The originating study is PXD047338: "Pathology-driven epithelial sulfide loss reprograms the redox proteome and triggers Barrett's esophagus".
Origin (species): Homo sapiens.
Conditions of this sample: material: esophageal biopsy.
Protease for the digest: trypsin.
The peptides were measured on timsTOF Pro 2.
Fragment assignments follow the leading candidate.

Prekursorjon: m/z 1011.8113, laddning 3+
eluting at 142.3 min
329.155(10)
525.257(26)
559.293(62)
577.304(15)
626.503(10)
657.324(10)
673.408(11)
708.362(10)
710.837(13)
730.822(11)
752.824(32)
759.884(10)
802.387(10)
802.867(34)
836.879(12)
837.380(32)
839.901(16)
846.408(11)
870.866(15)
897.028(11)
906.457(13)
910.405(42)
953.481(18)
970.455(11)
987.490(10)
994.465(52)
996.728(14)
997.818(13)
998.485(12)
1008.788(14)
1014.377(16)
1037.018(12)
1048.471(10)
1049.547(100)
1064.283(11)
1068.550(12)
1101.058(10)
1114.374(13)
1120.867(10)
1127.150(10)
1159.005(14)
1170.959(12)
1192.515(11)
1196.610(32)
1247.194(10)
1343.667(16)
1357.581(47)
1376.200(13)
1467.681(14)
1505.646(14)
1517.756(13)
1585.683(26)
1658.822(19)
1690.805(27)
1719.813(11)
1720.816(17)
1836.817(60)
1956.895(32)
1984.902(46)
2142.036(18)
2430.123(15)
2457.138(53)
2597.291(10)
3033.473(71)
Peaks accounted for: 559.293 is y4-H2O, 577.304 is y4, 752.824 is b14^2+, 836.879 is b16-H2O^2+, 837.380 is b16-NH3^2+, 910.405 is b17-H2O^2+, 1049.547 is y8, 1196.610 is y9, 1343.667 is y10, 1357.581 is b13, 1585.683 is b15-H2O, 1658.822 is y13-H2O, 1956.895 is a18, 1984.902 is b18, 2457.138 is b22
What it could be: {"SSPRPDGVEDSTEFVSFFPDFLW[+15.9949]TVR": "doubtful"}
Measured neutral mass: 3032.412 Da